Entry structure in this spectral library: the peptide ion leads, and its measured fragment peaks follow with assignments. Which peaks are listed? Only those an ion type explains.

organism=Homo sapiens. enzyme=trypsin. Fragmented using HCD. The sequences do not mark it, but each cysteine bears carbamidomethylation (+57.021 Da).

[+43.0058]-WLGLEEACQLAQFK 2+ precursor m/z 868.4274
120.081 8 [immonium F]
129.102 12 [y1-H2O]
130.086 14 [y1-NH3]
143.118 12 [LG-CO internal]
147.113 26 [y1]
159.092 41 [immonium W]
171.113 17 [LG internal]
200.103 12 [AQ internal]
202.098 28 [a1]
215.139 7 [LE-CO internal]
230.092 100 [b1]
243.134 17 [LE internal]
259.093 8 [EE internal]
276.135 8 [QF internal]
276.170 7 [y2-H2O]
289.096 18 [CQ internal]
294.181 69 [y2]
300.156 9 [GLE internal]
313.187 11 [QLA internal]
343.176 84 [b2]
360.134 18 [ACQ internal]
400.198 99 [b3]
402.181 14 [CQL internal]
404.228 33 [y3-H2O]
405.212 35 [y3-NH3]
413.240 15 [LGLE internal]
422.240 31 [y3]
429.198 9 [GLEE internal]
473.218 18 [ACQL internal]
489.177 11 [EACQ internal]
493.276 67 [y4]
513.284 13 [b4]
606.360 28 [y5]
717.396 11 [y6-NH3]
734.418 19 [y6]
894.450 41 [y7]
965.491 34 [y8]
1076.517 8 [y9-H2O]
1094.530 40 [y9]
1205.558 10 [y10-H2O]
1223.574 36 [y10]
1243.583 10 [b10]
1336.657 11 [y11]
1376.653 9 [y12-NH3]
1393.677 38 [y12]
Confidence in the match: 99%

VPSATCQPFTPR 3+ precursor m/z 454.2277
101.071 28 [immonium Q]
120.081 61 [immonium F]
133.043 24 [immonium C(cam)]
169.133 8 [a2]
175.119 22 [y1]
185.092 5 [PS internal]
197.129 7 [b2]
217.134 14 [PF-CO internal]
238.119 9 [PSA-H2O internal]
245.130 6 [PF internal]
255.145 15 [y2-NH3]
256.128 8 [PSA internal]
272.172 56 [y2]
289.096 6 [CQ internal]
300.170 5 [y5-H2O^2]
309.174 25 [y5^2]
355.199 9 [b4]
356.195 6 [y3-NH3]
357.176 9 [PSAT internal]
364.198 5 [y6-H2O^2]
373.219 33 [y3]
438.236 11 [b5-H2O]
456.246 16 [b5]
502.276 5 [y4-H2O]
520.288 31 [y4]
599.336 5 [y5-H2O]
616.277 9 [b6]
617.342 100 [y5]
728.375 12 [y6-NH3]
744.335 7 [b7]
Confidence in the match: 99%